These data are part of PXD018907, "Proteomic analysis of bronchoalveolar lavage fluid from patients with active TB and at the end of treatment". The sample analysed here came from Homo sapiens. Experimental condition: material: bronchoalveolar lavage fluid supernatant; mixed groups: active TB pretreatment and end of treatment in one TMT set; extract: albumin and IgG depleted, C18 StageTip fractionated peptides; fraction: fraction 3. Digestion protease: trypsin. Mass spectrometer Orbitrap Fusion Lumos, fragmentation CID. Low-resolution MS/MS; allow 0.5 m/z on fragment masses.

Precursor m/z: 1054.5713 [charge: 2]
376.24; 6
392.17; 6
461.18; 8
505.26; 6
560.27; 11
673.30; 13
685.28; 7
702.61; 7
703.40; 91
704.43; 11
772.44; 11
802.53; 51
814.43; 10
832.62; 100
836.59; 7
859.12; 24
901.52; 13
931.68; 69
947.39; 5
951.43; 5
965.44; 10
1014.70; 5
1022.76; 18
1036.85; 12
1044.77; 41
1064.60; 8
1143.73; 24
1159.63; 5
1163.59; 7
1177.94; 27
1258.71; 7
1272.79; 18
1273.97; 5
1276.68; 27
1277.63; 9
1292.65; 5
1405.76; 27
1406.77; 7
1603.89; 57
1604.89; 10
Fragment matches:
| m/z | ion |
|---|---|
| 376.24 | y1 |
| 392.17 | b3 |
| 685.28 | y4-H2O |
| 703.40 | y4 |
| 704.43 | y4 isotope |
| 802.53 | y12^2+ |
| 814.43 | y5-H2O |
| 832.62 | y5 |
| 836.59 | b7 |
| 859.12 | y13^2+ |
| 931.68 | y6 |
| 947.39 | b8-H2O |
| 965.44 | b8 |
| 1044.77 | y7 |
| 1064.60 | b9 |
| 1143.73 | y8 |
| 1159.63 | b10-H2O |
| 1177.94 | b10 |
| 1258.71 | b11-H2O |
| 1272.79 | y9 |
| 1273.97 | y9 isotope |
| 1276.68 | b11 |
| 1277.63 | b11 isotope |
| 1405.76 | b12 |
| 1406.77 | b12 isotope |
| 1603.89 | y12 |
| 1604.89 | y12 isotope |
Proposed sequence: EYVLPSFEVIVEPTEK[TMT6plex] (very strong)
PTMs: a TMT 6/10/11-plex tag on K16 | Mass error: -0.5 ppm | Share of listed intensity explained: 85% | Bond coverage: 9 of 15 | Protein: Complement C3 (C3, P01024) | Order not fixed by the main ion series: E1-V3, P5-F7, P13-E15